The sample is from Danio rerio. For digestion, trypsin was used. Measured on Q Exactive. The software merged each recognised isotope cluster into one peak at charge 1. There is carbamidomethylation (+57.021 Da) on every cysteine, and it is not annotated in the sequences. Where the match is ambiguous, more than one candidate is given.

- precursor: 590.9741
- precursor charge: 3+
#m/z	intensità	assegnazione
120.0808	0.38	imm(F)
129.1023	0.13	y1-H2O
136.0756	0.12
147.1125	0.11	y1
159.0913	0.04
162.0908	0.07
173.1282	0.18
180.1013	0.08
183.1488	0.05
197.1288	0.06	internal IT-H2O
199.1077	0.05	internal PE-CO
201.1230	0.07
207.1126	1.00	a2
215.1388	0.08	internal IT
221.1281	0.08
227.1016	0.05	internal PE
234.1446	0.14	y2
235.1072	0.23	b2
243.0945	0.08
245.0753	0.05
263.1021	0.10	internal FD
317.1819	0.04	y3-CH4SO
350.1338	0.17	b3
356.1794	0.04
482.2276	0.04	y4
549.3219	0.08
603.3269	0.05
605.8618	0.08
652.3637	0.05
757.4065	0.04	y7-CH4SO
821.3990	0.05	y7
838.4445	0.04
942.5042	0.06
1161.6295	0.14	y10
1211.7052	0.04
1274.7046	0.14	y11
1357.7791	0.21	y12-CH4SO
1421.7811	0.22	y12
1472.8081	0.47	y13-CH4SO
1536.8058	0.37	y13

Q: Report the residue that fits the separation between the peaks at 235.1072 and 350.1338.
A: The residue mass of aspartate (D) is 115.0269, which matches the gap of 115.0266.

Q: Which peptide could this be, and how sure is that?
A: {"SFDFIARIPEITM[+15.9949]SK": "high, 99%"}

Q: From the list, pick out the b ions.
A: b2 and b3.

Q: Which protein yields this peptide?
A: Vitellogenin 7 precursor (vtg7, A3KMS4), residues 1308 to 1322.